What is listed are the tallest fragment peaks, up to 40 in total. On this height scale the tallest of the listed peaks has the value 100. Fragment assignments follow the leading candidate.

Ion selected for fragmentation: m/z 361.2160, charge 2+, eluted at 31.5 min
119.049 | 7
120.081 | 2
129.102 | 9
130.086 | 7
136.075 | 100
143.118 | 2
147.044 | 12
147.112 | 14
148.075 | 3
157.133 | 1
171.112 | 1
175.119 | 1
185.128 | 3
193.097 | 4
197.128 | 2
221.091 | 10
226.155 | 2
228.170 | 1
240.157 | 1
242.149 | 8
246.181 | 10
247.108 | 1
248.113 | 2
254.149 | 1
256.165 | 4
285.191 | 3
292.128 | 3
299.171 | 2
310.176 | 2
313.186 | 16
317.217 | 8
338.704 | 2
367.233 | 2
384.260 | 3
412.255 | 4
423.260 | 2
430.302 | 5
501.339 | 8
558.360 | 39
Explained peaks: 147.112 -> y1, 246.181 -> y2, 317.217 -> y3, 430.302 -> y4, 501.339 -> y5, 558.360 -> y6, 221.091 -> b2, 292.128 -> b3, 129.102 -> y1-H2O, 130.086 -> y1-NH3, 228.170 -> y2-H2O, 193.097 -> a2, 143.118 -> int. AV-CO, 157.133 -> int. AL-CO, 171.112 -> int. AV, 185.128 -> int. AL, 242.149 -> int. GAL, 256.165 -> int. ALA, 313.186 -> int. GALA, 136.075 -> immonium Y
Putative peptide: YGALAVK, 99%
Elemental formula: C34H56N8O9; Theoretical neutral mass: 720.4170 Da; Precursor error: +0.6 ppm; Cleavages seen: 6 of 6; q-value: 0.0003; Order taken from the database: none

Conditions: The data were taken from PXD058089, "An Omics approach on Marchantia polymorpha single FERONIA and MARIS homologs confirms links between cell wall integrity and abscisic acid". Organism of origin: Marchantia polymorpha. Sample conditions: run type: fraction series; material: thallus with rhizoids; pooled conditions: Tak-1, Tak-2, Mpfer-1, Mpmri-1; extract: strong cation exchange fractionation; fraction: SCX fraction 5. Protein digestion was performed with trypsin. Setup: Q Exactive Plus, HCD.